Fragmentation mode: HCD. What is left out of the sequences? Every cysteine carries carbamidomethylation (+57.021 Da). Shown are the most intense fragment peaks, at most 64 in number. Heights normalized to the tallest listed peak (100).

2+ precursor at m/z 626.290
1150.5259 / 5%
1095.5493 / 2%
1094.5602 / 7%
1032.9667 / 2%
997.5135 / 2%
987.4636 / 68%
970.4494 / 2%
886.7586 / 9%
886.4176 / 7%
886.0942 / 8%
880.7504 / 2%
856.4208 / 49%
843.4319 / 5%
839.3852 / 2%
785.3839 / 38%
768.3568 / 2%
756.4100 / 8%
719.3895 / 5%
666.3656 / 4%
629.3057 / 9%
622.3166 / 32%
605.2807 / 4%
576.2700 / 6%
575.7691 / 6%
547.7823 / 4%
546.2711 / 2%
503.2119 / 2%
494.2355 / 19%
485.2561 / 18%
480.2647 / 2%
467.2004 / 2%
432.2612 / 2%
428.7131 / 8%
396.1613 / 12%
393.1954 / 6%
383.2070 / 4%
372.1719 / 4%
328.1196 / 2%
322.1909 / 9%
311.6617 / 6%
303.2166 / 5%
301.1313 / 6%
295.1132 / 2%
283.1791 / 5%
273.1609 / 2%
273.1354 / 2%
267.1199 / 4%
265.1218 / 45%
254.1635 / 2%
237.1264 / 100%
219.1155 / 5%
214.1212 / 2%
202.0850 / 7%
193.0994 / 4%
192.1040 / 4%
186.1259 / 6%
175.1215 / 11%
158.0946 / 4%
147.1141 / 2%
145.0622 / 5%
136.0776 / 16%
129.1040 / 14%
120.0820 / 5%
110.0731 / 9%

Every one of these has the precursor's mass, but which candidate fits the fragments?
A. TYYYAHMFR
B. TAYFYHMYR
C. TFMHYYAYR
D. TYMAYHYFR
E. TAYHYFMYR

Final answer: D, TYMAYHYFR. Matched b and y ions by option: 7 for A, 3 for B, 3 for C, 16 for D and 3 for E.

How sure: 99%
Peaks accounted for: imm H at 110.0731, imm F at 120.0820, imm Y at 136.0776, y1-NH3 at 158.0946, y1 at 175.1215, a2 at 237.1264, b2 at 265.1218, internal YM-CO at 267.1199, internal YH-CO at 273.1354, internal YM at 295.1132, internal YH at 301.1313, y4++ at 311.6617, y2 at 322.1909, internal AYH at 372.1719, y5++ at 393.1954, b3 at 396.1613, y6++ at 428.7131, b4 at 467.2004, y3 at 485.2561, y7++ at 494.2355, internal MAYH at 503.2119, y8++ at 575.7691, y8++ 13C at 576.2700, y4 at 622.3166, y5-NH3 at 768.3568, y5 at 785.3839, y6-NH3 at 839.3852, y6 at 856.4208, y7 at 987.4636, y8 at 1150.5259